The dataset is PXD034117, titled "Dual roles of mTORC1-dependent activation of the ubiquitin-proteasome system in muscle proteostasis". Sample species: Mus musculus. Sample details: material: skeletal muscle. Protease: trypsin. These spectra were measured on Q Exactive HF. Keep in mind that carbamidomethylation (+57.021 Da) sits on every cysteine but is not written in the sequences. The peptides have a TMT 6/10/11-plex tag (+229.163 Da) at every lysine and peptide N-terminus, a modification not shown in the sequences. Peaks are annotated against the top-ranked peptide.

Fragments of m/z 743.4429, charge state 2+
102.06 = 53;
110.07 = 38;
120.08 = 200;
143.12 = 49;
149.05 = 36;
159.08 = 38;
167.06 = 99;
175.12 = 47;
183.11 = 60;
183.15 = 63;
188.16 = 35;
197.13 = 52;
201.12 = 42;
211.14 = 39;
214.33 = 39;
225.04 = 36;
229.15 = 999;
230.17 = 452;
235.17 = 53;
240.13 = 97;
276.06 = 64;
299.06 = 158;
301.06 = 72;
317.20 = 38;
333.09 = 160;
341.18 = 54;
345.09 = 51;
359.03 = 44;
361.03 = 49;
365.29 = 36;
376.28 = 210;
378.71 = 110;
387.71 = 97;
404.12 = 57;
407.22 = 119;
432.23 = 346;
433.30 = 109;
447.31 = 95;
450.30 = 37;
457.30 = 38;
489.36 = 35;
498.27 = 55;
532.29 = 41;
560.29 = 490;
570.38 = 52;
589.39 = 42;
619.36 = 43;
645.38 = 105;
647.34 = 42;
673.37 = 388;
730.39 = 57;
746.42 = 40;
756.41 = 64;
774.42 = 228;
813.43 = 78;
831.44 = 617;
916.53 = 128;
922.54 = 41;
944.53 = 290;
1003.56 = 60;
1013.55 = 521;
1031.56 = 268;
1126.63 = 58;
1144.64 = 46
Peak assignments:
int. TG 159.08
int. LS-18 183.11
int. LS 201.12
y2-18 211.14
y2 229.15
whole tag 230.17
b1 317.20
b2 432.23
a3 532.29
b3 560.29
a4 645.38
b4 673.37
a5 746.42
b5-18 756.41
b5 774.42
b6-18 813.43
b6 831.44
a7 916.53
b7 944.53
a8 1003.56
b8-18 1013.55
b8 1031.56
b9-18 1126.63
b9 1144.64
Call: SDQLTGLSLLPL (prob. 99%)
Calculated monoisotopic mass: 1484.8653 Da
Error: +4.0 ppm
Cleavages seen: 10 of 11
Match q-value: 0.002
Organism: Mus musculus
Stretches of unproven order: P11-L12